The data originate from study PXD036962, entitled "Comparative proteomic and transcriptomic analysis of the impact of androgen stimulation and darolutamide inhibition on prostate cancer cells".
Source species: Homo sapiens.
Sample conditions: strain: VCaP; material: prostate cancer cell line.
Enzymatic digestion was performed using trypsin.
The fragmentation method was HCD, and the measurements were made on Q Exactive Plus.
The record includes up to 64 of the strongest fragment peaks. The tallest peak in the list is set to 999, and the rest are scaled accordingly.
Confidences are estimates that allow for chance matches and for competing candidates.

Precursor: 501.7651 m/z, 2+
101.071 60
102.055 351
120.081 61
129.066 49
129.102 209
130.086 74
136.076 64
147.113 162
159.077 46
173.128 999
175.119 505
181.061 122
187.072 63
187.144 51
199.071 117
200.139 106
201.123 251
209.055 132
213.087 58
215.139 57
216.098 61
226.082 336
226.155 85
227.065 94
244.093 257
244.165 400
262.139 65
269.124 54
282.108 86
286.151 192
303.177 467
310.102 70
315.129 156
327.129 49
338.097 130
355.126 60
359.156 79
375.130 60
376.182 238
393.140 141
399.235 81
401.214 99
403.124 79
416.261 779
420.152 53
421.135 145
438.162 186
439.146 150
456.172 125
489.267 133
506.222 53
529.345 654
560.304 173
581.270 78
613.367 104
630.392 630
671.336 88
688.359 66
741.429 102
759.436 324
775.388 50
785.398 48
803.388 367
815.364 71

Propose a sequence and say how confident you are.
ENETLIQR - 99%

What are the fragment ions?
mz,ion
175.119,y(1)
303.177,y(2)
416.261,y(3)
529.345,y(4)
630.392,y(5)
759.436,y(6)
244.093,b(2)
286.151,y(2)-NH3
399.235,y(3)-NH3
613.367,y(5)-NH3
741.429,y(6)-H2O
226.082,b(2)-H2O
227.065,b(2)-NH3
355.126,b(3)-H2O
456.172,b(4)-H2O
102.055,a(1)
216.098,a(2)
187.144,int(TL-CO)
215.139,int(TL)
101.071,Q immonium

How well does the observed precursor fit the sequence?
Calculated m/z 501.7644 implies an error of +1.5 ppm.

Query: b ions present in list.
b2.